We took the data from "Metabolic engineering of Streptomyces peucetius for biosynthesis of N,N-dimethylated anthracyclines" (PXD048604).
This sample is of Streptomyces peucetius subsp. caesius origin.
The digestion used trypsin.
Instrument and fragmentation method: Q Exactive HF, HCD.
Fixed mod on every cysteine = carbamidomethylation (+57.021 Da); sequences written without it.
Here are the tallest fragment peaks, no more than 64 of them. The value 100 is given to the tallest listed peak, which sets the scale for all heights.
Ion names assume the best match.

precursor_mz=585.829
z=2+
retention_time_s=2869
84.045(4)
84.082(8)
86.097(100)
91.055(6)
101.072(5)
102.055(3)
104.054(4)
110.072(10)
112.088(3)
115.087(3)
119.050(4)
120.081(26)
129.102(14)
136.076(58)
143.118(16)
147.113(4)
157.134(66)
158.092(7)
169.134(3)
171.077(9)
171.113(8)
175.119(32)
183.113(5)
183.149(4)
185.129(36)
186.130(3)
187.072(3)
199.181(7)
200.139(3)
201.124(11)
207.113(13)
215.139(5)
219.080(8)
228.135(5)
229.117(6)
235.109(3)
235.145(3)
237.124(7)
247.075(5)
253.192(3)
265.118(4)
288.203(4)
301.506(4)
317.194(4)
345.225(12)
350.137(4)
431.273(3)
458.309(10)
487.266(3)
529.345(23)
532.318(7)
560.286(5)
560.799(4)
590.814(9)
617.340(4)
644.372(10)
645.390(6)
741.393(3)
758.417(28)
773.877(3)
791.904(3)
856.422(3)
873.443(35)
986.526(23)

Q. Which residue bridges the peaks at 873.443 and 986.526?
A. The interval measures 113.083 and matches leucine or isoleucine (L/I), residue mass 113.084.

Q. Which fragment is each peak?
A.
86.10  Imm-L/I
112.09  Imm-R-NH3
143.12  internal-LG-CO
157.13  a2
158.09  y1-NH3
171.11  internal-LG
175.12  y1
185.13  b2
186.13  b2 M+1
187.07  internal-DA
201.12  internal-LD-CO
229.12  internal-LD
288.20  y2
345.23  y3
458.31  y4
529.35  y5
644.37  y6
741.39  y7-NH3
758.42  y7
856.42  y8-NH3
873.44  y8
986.53  y9

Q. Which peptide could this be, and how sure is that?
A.
1) ALLDNDALGLR, probability 99%

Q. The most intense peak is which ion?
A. It is Imm-L/I at m/z 86.097: the immonium ion of leucine or isoleucine.